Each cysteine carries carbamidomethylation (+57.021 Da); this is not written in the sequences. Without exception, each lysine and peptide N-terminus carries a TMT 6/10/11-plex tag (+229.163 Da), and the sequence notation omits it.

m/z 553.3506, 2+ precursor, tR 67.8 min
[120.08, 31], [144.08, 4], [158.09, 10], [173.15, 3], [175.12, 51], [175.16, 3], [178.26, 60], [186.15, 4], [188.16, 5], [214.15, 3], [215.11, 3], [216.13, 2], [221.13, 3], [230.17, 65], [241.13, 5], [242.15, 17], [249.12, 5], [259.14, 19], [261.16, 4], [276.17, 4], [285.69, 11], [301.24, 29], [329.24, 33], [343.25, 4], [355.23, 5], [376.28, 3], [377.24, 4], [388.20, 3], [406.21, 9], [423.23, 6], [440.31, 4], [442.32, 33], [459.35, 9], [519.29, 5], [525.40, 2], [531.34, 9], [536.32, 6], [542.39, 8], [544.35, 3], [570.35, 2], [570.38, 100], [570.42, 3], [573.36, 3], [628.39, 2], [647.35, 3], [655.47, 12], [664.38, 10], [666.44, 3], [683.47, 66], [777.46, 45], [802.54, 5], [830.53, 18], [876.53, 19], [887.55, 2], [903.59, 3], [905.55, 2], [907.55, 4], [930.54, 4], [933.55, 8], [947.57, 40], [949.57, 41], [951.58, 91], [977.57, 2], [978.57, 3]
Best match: VLQLFTR
Assignment confidence: firm, 99%
Modifications: only the fixed ones; Formula: C49[13C]4H89N12[15N]O12; Precursor error: +0.7 ppm; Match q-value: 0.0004; Protein match: Condensin complex subunit 1 (Ncapd2, A0A9J7GFE8); Protein positions: 384-390; Organism: Cricetulus griseus; Residues whose order the peaks leave open: none
Peak annotations:
* 120.08 = imm. F
* 158.09 = y1-NH3
* 175.12 = y1
* 214.15 = int LQ-CO
* 221.13 = int FT-CO
* 230.17 = intact tag
* 242.15 = int LQ
* 249.12 = int FT
* 259.14 = y2-NH3
* 261.16 = int LF
* 276.17 = y2
* 301.24 = a1
* 329.24 = b1
* 355.23 = int LQL
* 406.21 = y3-NH3
* 423.23 = y3
* 442.32 = b2
* 519.29 = y4-NH3
* 536.32 = y4
* 542.39 = a3
* 544.35 = p-H2O²⁺
* 570.38 = b3
* 647.35 = y5-NH3
* 655.47 = a4
* 664.38 = y5
* 666.44 = b4-NH3
* 683.47 = b4
* 777.46 = y6
* 802.54 = a5
* 830.53 = b5

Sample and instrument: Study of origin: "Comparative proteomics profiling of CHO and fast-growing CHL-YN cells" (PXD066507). Taxonomy: Cricetulus griseus. The sample: tmt channels: CHO-K1-IgG cells, CHL-YN-IgG cells, lung tissue (triplicates); fraction: 23. The peptides result from digestion with trypsin. How were the spectra acquired? On Orbitrap Fusion Lumos, using HCD.